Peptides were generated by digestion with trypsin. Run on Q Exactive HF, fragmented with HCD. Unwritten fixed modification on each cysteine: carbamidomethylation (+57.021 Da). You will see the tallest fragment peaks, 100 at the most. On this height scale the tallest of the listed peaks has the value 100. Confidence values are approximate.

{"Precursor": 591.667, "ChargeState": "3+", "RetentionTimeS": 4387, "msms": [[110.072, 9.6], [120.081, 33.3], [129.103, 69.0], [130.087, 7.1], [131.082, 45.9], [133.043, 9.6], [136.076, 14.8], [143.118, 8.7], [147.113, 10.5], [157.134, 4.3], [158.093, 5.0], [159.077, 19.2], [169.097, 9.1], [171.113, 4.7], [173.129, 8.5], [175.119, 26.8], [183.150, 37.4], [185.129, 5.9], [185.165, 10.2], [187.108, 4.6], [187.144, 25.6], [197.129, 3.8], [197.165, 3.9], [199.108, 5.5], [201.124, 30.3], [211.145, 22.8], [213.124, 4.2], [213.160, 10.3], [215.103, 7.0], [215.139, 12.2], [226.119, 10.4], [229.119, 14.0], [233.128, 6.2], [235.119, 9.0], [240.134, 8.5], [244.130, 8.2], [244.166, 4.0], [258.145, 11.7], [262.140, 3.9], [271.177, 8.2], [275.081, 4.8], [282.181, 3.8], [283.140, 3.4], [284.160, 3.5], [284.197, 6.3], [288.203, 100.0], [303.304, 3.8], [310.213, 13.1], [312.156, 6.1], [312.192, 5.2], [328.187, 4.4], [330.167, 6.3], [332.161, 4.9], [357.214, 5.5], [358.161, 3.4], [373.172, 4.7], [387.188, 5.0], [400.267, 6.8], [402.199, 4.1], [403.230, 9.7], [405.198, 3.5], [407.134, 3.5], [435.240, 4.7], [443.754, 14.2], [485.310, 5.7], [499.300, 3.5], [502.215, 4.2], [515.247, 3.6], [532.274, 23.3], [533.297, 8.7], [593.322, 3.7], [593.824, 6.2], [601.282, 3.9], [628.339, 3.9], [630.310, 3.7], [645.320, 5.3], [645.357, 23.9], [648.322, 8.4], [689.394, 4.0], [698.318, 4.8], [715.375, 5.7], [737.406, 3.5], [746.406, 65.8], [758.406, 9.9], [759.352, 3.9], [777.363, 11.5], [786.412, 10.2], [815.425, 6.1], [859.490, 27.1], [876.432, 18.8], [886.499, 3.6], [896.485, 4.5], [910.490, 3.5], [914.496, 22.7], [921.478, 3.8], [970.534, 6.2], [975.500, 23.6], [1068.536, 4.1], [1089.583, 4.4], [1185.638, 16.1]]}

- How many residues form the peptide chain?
  16 residues in total.

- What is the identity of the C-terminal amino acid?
  Residue: arginine (R).

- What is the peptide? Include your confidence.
  KLDKTGDGVITIEDLR
Confidence: confident

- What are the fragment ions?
  y2 (288.203), y6 (746.406), y7 (859.490), y1 (175.119), y5 (645.357), y4 (532.274), b9 (914.496), b7 (758.406), y3 (403.230), y2-17 (271.177), b8 (815.425), b4 (485.310), b3 (357.214), y1-17 (158.093), b9-18 (896.485), DKTG internal (402.199), a9 (886.499), y4-17 (515.247), IED internal (358.161)

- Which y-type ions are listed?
  y1, y2, y3, y4, y5, y6 and y7.

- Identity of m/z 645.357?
  Ion: y5. m/z: 645.357. Corresponds to the last 5 residues (IEDLR), charge 1+.

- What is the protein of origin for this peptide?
  Calcyphosin-like protein (Capsl, Q6P8Y1), residues 122 to 137.